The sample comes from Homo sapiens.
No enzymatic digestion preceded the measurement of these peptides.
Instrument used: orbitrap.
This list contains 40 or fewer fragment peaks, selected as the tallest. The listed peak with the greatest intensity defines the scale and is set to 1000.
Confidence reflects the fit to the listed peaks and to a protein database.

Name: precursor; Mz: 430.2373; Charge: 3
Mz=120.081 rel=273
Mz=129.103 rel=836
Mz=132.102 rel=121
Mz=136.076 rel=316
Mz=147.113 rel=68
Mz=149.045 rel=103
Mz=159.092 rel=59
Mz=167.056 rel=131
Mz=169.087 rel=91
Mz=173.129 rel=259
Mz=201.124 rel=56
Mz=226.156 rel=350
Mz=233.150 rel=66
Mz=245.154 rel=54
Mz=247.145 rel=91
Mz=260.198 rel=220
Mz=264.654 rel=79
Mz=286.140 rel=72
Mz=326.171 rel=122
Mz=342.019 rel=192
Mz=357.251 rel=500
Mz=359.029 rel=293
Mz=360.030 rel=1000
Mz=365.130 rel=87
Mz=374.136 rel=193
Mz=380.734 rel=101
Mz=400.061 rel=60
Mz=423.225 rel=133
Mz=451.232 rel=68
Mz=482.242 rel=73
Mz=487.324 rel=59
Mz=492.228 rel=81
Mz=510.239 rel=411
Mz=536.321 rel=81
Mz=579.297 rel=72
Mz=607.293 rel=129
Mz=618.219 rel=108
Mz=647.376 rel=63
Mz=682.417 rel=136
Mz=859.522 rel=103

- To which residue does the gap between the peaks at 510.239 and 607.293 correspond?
  The spacing of 97.054 matches proline (P), whose residue mass is 97.053.

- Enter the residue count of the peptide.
  Residue count: 11.

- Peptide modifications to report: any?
  No modifications to list.

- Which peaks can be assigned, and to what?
  132.102 [y1], 260.198 [y2], 357.251 [y3], 682.417 [y6], 510.239 [b4], 607.293 [b5], 492.228 [b4-H2O], 482.242 [a4], 579.297 [a5], 326.171 [PLD internal], 423.225 [PPLD internal], 136.076 [imm. Y]

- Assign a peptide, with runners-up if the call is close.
  1. KSMYPPLDPKL (almost certain)

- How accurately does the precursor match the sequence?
  Calc. m/z 430.2372, error +0.3 ppm.

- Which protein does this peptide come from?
  Transmembrane protein 98 (TMEM98, Q9Y2Y6), residues 144 to 154.

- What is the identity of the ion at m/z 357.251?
  The ion y3 accounts for m/z 357.251: the last 3 residues (PKL), charge 1+.

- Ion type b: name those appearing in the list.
  b4 and b5.